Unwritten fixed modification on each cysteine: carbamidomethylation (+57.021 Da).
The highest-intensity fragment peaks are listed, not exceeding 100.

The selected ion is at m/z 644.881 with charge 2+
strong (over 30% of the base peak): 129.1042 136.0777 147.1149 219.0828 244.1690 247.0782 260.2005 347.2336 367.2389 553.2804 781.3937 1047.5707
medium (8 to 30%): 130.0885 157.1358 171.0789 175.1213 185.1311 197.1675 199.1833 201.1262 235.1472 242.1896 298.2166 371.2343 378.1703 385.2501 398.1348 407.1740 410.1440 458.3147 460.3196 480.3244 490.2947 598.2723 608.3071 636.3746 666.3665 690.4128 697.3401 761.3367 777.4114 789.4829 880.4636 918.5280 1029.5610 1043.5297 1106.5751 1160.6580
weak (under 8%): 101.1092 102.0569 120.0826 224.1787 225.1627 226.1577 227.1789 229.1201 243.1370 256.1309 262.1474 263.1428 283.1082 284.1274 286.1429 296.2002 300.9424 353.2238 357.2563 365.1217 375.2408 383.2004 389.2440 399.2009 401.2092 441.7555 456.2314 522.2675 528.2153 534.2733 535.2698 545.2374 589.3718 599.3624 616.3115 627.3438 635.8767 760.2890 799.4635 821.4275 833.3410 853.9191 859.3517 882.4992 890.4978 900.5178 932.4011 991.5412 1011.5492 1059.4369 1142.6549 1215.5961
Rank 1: KLEEVTVTELK (confidence 99%)
Mods: none; Molecular formula: C57H101N13O20; Share of listed intensity explained: 30%; Bonds covered: 9 of 10; From protein: Carbamate kinase (arcC, A0AAW8RBD1); Precursor neutral mass: 1287.747 Da; Stretches of unproven order: T6-V7
Peak labels:
147.1149 y1
260.2005 y2
389.2440 y3
490.2947 y4
690.4128 y6
789.4829 y7
918.5280 y8
1047.5707 y9
1160.6580 y10
242.1896 b2
371.2343 b3
799.4635 b7
900.5178 b8
1029.5610 b9
1142.6549 b10
129.1042 y1-H2O
130.0885 y1-NH3
224.1787 b2-H2O
225.1627 b2-NH3
353.2238 b3-H2O
882.4992 b8-H2O
441.7555 b8-H2O++
1011.5492 b9-H2O
101.1092 a1
635.8767 precursor-H2O++
102.0569 immonium E
Further peaks fit a co-eluting peptide: AIDTITETAVEK (2+, m/z 645.85): b2 185.1311, b4 401.2092, y7 777.4114, y8 890.4978, y9 991.5412, y10 1106.5751

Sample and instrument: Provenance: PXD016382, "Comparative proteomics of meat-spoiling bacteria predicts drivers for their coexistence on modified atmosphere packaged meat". Sample conditions: material: bacterial cells; medium: meat simulation medium; time: exponential growth phase. Peptides were generated by digestion with trypsin. The mass spectrometer used was Q Exactive HF-X, with HCD as the fragmentation method.